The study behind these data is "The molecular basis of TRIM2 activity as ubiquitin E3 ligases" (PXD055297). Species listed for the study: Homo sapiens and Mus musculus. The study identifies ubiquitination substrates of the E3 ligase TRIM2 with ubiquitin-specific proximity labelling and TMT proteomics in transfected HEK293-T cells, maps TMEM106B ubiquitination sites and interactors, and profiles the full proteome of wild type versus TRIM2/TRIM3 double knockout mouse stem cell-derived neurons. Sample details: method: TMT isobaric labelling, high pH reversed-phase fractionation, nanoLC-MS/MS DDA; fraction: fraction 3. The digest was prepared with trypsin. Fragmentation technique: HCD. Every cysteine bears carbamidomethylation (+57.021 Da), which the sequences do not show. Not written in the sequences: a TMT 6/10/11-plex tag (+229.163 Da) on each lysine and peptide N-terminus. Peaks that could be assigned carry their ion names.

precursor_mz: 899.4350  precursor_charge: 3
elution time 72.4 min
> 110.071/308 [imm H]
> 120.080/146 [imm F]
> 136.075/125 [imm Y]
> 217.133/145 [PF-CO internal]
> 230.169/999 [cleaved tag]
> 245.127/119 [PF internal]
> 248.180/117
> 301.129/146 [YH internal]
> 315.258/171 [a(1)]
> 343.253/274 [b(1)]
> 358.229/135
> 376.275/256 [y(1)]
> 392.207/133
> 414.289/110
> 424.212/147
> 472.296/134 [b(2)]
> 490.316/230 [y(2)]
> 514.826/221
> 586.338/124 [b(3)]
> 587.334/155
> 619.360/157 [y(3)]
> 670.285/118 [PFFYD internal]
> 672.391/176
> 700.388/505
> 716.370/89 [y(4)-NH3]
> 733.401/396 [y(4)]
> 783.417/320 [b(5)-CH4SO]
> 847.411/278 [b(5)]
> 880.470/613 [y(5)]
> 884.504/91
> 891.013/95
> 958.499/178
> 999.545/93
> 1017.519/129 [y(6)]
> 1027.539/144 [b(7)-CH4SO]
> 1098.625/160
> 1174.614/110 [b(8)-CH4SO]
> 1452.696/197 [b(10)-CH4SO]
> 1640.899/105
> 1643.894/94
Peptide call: LENNM[+15.9949]PFFYDYHFNENK (99%)
Mods: oxidation on M5 | Monoisotopic mass: 2695.2783 Da | Backbone bonds with an ion: 10 of 16 | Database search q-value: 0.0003 | Residues whose order the peaks leave open: N4-M5, P6-Y11